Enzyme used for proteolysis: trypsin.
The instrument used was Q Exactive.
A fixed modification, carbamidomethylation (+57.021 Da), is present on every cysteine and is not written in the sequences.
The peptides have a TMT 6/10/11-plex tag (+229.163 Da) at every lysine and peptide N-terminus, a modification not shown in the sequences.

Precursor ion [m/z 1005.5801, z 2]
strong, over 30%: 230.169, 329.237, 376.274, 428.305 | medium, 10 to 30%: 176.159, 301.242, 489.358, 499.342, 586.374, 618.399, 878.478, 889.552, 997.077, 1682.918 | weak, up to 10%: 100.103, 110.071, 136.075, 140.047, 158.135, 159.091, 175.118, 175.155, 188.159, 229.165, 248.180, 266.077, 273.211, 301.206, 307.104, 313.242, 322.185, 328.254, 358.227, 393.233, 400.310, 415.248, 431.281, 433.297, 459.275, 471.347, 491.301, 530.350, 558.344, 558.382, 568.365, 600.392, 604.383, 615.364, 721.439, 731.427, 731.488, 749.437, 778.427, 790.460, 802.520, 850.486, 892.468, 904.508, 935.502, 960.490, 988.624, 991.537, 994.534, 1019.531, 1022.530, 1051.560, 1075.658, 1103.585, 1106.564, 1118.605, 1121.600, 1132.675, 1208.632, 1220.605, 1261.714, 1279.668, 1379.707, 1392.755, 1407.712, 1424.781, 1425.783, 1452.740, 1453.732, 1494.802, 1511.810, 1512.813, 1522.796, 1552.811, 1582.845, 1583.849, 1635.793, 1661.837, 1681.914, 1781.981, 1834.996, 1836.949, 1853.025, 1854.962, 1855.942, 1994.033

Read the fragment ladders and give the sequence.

Since the precursor at m/z 1005.5801 has charge 2+, its neutral mass is 2009.146 Da.

Series: y; read from: C-terminus; start: water plus a proton (19.018):
y1 376.274: +357.256 = K(+229.16)
y2 489.358: +113.084 = L/I
y3 618.399: +129.041 = E
y4 731.488: +113.089 = L/I
y5 802.520: +71.032 = A
y6 889.552: +87.032 = S
y7 988.624: +99.072 = V
y8 1075.658: +87.034 = S
y9 1132.675: +57.017 = G
y10 1261.714: +129.039 = E
y11 1424.781: +163.067 = Y
y12 1511.810: +87.029 = S
y13 1582.845: +71.035 = A
y14 1681.914: +99.069 = V
End of the y ladder to MH+: 328.24 = V with the terminal +229.16

From the N-terminus, the b series, with one proton (1.007) as its origin:
b1 329.237: +328.230 = V with the terminal +229.16
b2 428.305: +99.068 = V
b3 499.342: +71.037 = A
b4 586.374: +87.032 = S
b5 749.437: +163.063 = Y
b6 878.478: +129.041 = E
b7 935.502: +57.024 = G
b8 1022.530: +87.028 = S
b9 1121.600: +99.070 = V
b10 1208.632: +87.032 = S
b11 1279.668: +71.036 = A
b12 1392.755: +113.087 = L/I
Step from the final b ion to the whole peptide (MH+ - H2O): 599.39 = an unresolved gap

For the matched peptide, VVASYEGSVSALELK, the calculated mass is 2009.145 Da. Caveat: nothing in these steps tells L from I.

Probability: 0.99
Labelled peaks: {"136.08": "Imm-Y", "230.17": "tag ion", "301.24": "a_1", "329.24": "b_1", "376.27": "y_1", "400.31": "a_2", "428.31": "b_2", "471.35": "a_3", "489.36": "y_2", "499.34": "b_3", "558.38": "a_4", "568.37": "b_4-H2O", "586.37": "b_4", "600.39": "y_3-H2O", "618.40": "y_3", "721.44": "a_5", "731.43": "b_5-H2O", "731.49": "y_4", "749.44": "b_5", "802.52": "y_5", "850.49": "a_6", "878.48": "b_6", "889.55": "y_6", "935.50": "b_7", "988.62": "y_7", "994.53": "a_8", "1022.53": "b_8", "1075.66": "y_8", "1103.59": "b_9-H2O", "1121.60": "b_9", "1132.68": "y_9", "1208.63": "b_10", "1261.71": "y_10", "1279.67": "b_11", "1392.76": "b_12", "1424.78": "y_11", "1511.81": "y_12", "1582.85": "y_13", "1681.91": "y_14"}